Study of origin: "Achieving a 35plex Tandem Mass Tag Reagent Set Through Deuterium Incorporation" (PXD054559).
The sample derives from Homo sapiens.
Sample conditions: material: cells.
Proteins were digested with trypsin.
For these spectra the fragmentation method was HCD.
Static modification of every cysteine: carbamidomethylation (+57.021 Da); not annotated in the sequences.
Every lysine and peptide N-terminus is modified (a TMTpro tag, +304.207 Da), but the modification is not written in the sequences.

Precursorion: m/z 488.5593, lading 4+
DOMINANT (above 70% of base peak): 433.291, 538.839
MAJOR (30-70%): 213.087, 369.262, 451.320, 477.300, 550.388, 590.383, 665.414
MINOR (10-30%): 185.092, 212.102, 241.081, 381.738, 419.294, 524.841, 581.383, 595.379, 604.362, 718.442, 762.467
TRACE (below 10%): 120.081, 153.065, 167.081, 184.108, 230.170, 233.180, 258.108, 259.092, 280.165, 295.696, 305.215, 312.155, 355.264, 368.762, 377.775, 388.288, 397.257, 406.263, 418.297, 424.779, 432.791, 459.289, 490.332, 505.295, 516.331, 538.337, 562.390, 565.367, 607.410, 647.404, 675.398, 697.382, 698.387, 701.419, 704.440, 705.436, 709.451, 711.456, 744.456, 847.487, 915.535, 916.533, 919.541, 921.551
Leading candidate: KQPNLPDVK
Confidence: 99%
Close rivals: none close
Mods: only the fixed ones
Elemental formula: C70[13C]21H154N16[15N]6O23
Calculated monoisotopic mass: 1950.2084 Da
Error: -0.1 ppm
Intensity explained: 61%
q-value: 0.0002
Order taken from the database: P3-N4
Fragment matches: internal-PN-CO = 184.108; internal-PD-CO = 185.092; internal-PN = 212.102; internal-PD = 213.087; cleaved tag = 305.215; internal-PDV = 312.155; b1^2 = 369.262; y4^2 = 381.738; b2-NH3^2 = 424.779; b2^2 = 433.291; y1 = 451.320; b4^2 = 538.839; y2 = 550.388; b5^2 = 595.379; y3-H2O = 647.404; y3 = 665.414; b7^2 = 701.419; y4-H2O = 744.456; y4 = 762.467